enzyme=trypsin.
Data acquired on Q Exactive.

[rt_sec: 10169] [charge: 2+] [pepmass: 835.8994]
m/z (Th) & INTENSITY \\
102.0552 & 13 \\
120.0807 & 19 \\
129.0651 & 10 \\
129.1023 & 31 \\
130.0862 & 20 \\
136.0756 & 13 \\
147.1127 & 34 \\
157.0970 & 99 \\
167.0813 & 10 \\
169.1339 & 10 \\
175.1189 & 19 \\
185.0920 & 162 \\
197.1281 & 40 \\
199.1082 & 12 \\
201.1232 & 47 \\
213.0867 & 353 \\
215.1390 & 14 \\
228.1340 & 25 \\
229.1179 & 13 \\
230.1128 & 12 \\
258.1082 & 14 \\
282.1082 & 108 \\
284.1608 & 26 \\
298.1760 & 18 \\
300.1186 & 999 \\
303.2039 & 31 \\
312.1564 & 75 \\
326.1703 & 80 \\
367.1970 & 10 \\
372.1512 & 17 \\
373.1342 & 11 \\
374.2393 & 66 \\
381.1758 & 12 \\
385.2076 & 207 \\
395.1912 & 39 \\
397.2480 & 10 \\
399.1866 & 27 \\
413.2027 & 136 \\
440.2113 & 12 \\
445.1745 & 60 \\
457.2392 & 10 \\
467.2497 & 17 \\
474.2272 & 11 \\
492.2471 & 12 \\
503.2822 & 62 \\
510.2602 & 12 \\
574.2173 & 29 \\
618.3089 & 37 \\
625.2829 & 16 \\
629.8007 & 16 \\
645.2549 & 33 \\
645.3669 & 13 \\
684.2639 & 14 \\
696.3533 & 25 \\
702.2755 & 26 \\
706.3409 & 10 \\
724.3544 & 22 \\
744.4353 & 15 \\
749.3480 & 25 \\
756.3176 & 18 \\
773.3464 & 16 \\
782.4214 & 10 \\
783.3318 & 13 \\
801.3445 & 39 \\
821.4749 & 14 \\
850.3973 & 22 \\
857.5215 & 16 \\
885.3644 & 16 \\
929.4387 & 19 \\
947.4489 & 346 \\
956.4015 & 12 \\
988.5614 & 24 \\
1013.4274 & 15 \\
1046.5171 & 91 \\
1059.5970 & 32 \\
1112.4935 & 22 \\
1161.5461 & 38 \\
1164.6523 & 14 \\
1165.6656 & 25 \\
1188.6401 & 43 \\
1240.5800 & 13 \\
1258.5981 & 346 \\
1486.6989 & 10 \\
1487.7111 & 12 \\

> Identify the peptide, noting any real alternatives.
SPDLPDVPTMDEAGVK
Probability correct: 0.99

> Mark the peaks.
102.0552: immonium E, 129.0651: int AG, 129.1023: y1-H2O, 130.0862: y1-NH3, 147.1127: y1, 157.0970: a2, 167.0813: b2-H2O, 169.1339: int VP-CO, 185.0920: b2, 197.1281: int VP, 199.1082: int PT, 201.1232: int DL-CO, 213.0867: int PD, 228.1340: int AGV, 229.1179: int DL, 258.1082: int EAG, 282.1082: b3-H2O, 298.1760: int VPT, 300.1186: b3, 303.2039: y3, 312.1564: int PDV, 326.1703: int PDL, 373.1342: int DEAG, 374.2393: y4, 385.2076: a4, 395.1912: b4-H2O, 413.2027: b4, 445.1745: int PTMD, 474.2272: y9++, 492.2471: b5-H2O, 503.2822: y5, 510.2602: b5, 574.2173: int PTMDE, 618.3089: y6, 625.2829: b6, 629.8007: y12++, 645.2549: int PTMDEA, 696.3533: a7, 706.3409: b7-H2O, 724.3544: b7, 749.3480: y7, 850.3973: y8, 929.4387: y9-H2O, 947.4489: y9, 1046.5171: y10, 1161.5461: y11, 1240.5800: y12-H2O, 1258.5981: y12, 1486.6989: y14, 1487.7111: y14 iso1

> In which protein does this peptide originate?
Tripartite tricarboxylate transporter family receptor (L490_0923, A0ABR4RGP8), residues 235 to 250.

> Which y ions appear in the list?
y1, y3, y4, y5, y6, y7, y8, y9, y10, y11, y12 and y14.

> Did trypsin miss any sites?
Missed cleavages: none.